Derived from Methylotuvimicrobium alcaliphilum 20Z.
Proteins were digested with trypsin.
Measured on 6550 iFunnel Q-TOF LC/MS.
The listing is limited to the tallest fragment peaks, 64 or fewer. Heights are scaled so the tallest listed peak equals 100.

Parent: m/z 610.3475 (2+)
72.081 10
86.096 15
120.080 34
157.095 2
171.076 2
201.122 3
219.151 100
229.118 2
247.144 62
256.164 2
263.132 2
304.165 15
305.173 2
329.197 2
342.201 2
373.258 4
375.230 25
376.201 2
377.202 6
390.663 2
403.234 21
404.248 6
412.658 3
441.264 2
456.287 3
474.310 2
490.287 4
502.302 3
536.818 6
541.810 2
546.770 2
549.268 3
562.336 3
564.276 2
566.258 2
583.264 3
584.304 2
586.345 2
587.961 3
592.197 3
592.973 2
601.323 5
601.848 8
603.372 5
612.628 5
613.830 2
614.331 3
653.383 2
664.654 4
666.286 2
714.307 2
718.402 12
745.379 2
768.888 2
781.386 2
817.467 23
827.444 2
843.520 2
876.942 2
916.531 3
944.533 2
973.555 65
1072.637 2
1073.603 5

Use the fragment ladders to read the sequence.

Neutral mass 1218.680 Da (precursor m/z 610.3475, 2+).

The y-ion series, read from the C-terminus, with a start of 19.018 (water plus a proton):
y 377.202: +358.184 = a stretch of undetermined residues
y 490.287: +113.085 = L/I
y 603.372: +113.085 = L/I
y 718.402: +115.030 = D
y 817.467: +99.065 = V
y 916.531: +99.064 = V
y 973.555: +57.024 = G
y 1072.637: +99.082 = V
Last y -> MH+ (whole peptide): 147.05 = F

Start at 1.007 (a proton) and follow the b series from the N-terminus:
b2 247.144: +246.137 = a gap that could be F + V
b3 304.165: +57.021 = G
b4 403.234: +99.069 = V
b5 502.302: +99.068 = V
b 944.533: +442.231 = a stretch of undetermined residues
MH+ less water exceeds the last b ion by 257.14, corresponding to a gap that could be E + K, or R + T

The complement of y 377.202 lies 101.04 from b 944.533: T

Putting the steps together: FVGVVDLLT(257.14 Da). This is not a full sequence. Mass does not tell L from I, so L stands for either.

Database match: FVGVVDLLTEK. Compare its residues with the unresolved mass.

The gap of 257.14 is EK, calculated 257.138.
Total: 1218.686 Da calculated, 1218.680 Da from the precursor.

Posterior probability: 99%
Peak assignments:
- y3 +TEK, 377.202
- y4 +L, 490.287
- y5 +L, 603.372
- y6 +D, 718.402
- y7 +V, 817.467
- y8 +V, 916.531
- y9 +G, 973.555
- y10 +V, 1072.637
- y10(2+), 536.818
- b2 +FV, 247.144
- b3 +G, 304.165
- b4 +V, 403.234
- b5 +V, 502.302
- b9, 944.533
- y5-17, 586.345
- a2, 219.151
- a5, 474.310
- internal DL-28, 201.122
- internal DL, 229.118
- internal VGV, 256.164
- internal DLL, 342.201
- imm(V), 72.081
- imm(L/I), 86.096
- imm(F), 120.080